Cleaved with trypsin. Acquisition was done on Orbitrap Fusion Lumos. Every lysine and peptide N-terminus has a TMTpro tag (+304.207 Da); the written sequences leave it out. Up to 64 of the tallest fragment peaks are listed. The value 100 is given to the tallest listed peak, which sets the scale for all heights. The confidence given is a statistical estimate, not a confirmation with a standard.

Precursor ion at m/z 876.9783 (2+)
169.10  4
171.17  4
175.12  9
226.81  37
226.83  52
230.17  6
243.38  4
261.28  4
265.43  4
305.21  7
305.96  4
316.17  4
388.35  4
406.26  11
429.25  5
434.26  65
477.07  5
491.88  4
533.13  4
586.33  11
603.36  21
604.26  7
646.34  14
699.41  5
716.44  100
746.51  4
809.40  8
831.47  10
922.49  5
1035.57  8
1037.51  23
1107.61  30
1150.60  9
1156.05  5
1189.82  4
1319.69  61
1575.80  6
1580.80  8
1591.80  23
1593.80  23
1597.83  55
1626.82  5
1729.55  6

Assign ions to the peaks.
  175.12 y1
  603.36 y5
  716.44 y6
  831.47 y7
  1107.61 y9
  1319.69 y11
  434.26 b1
  646.34 b3
  809.40 b4
  922.49 b5
  1037.51 b6
  1150.60 b7
  586.33 y5-NH3
  699.41 y6-NH3
  406.26 a1
  169.10 int PA
  316.17 int PAF
  429.25 int IPAF
  604.26 int PDYLD
  305.21 whole tag

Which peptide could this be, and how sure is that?
EPDYLDIPAFLR 0.99